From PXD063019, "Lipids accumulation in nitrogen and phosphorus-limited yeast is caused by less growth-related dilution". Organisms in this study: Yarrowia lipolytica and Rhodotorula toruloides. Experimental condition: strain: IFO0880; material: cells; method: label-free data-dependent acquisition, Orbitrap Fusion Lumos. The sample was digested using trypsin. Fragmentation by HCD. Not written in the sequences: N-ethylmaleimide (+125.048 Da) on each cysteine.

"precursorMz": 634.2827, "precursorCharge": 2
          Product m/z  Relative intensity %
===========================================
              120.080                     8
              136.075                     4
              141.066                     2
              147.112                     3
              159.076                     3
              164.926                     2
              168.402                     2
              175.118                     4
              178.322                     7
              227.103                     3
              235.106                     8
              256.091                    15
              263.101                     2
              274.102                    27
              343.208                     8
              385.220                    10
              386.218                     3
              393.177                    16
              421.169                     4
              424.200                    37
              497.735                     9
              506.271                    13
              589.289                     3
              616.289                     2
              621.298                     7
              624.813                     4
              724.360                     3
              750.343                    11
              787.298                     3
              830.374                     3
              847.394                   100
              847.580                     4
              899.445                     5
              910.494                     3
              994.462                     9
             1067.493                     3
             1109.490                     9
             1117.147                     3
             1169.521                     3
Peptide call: ASDFPEDYPAR
Certainty: 0.99
Formula: C56H78N14O20
Calculated monoisotopic mass: 1266.5517 Da
Precursor mass error: -0.7 ppm
Matched intensity: 83%
Protein: BY PROTMAP: gi|342321633|gb|EGU13566.1| Nitrilase/cyanide hydratase and apolipoprotein N-acyltransferase [Rhodotorula glutinis ATCC 204091] (FGENESH: predicted gene_8.37, A0A0K3CMD6)
Residues: 257-267
Protein's organism: Rhodotorula toruloides
Precursor neutral mass: 1266.551 Da
Order not fixed by the main ion series: A1-S2, P9-A10
Peak assignments:
120.080 → immonium F
136.075 → immonium Y
141.066 → b2-H2O
159.076 → b2
175.118 → y1
227.103 → PE internal
235.106 → DF-CO internal
256.091 → b3-H2O
263.101 → DF internal
274.102 → b3
343.208 → y3
393.177 → a4
421.169 → b4
424.200 → y7++
497.735 → y8++
506.271 → y4
621.298 → y5
750.343 → y6
830.374 → y7-NH3
847.394 → y7
994.462 → y8
1109.490 → y9